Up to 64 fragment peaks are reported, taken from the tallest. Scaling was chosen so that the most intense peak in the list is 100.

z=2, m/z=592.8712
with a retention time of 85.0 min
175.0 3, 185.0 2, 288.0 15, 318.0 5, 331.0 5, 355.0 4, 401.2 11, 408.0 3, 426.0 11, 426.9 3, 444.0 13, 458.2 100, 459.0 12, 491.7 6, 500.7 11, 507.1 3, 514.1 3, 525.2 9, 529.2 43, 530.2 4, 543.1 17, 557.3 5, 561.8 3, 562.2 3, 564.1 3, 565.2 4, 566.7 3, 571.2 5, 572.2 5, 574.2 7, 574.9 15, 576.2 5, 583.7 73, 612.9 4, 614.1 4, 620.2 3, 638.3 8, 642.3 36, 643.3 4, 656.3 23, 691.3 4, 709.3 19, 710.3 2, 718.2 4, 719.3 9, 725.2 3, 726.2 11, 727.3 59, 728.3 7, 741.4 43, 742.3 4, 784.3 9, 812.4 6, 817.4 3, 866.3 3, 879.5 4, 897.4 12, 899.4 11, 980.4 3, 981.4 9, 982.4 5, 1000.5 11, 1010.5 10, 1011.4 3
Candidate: ALTSAVLAGLIR
Certainty: near certain
Mods: none; Precursor error: -0.9 ppm; Share of listed intensity explained: 81%; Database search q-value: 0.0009; Order not fixed by the main ion series: none
Peak annotations:
y(1) 175.0
b(2) 185.0
y(2) 288.0
b(4)-18 355.0
y(3) 401.2
b(5)-18 426.0
b(5)-18+i 426.9
b(5) 444.0
y(4) 458.2
y(4)+i 459.0
y(10)^2 500.7
b(6)-18 525.2
y(5) 529.2
y(5)+i 530.2
b(6) 543.1
y(11)^2 557.3
precursor-18^2 583.7
b(7)-18 638.3
y(6) 642.3
y(6)+i 643.3
b(7) 656.3
b(8)-18 709.3
b(8)-18+i 710.3
b(8) 727.3
b(8)+i 728.3
y(7) 741.4
y(7)+i 742.3
b(9) 784.3
y(8) 812.4
b(10)-18 879.5
b(10) 897.4
y(9) 899.4
y(10) 1000.5
b(11) 1010.5
b(11)+i 1011.4

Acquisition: Sample origin: Rhizobium cf. leguminosarum. Recorded for this sample: material: whole cell lysate; treatment: sulfoquinovose. Protease for the digest: trypsin. Spectra were recorded on LTQ Orbitrap Elite using CID fragmentation. Fragment masses are of low resolution, good to about 0.5 m/z.